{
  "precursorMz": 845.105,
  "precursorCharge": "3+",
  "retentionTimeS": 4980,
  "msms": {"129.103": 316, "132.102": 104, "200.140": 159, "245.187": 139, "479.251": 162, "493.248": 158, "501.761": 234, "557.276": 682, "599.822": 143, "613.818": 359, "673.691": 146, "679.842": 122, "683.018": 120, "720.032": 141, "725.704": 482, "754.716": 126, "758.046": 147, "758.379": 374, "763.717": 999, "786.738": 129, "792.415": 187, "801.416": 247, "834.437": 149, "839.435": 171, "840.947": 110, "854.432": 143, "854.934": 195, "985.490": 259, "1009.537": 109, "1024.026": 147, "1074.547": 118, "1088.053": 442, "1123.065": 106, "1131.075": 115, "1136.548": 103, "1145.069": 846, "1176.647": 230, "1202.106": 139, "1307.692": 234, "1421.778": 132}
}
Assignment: DKADRVYHQLMGHRPQLENLL - probable, 90%
PTMs: none | Chemical formula: C110H177N35O32S | Calculated monoisotopic mass: 2532.3020 Da | Explained intensity: 46% | Cleavages seen: 8 of 20 | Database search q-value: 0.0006 | Residues the ladder does not order: D1-H8, G12-R14, P15-E18
Interpreted peaks: y1 = 132.102, int KA = 200.140, y2 = 245.187, b8++ = 493.248, b9++ = 557.276, b10++ = 613.818, y14-H2O++ = 834.437, prec-NH3+++ = 839.435, b14++ = 854.432, b14++ iso1 = 854.934, b8 = 985.490, b18++ = 1088.053, b19-NH3++ = 1136.548, b19++ = 1145.069, y10 = 1176.647, y11 = 1307.692

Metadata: Protease used: Asp-N. Recorded with HCD fragmentation (instrument: Orbitrap Exploris 480).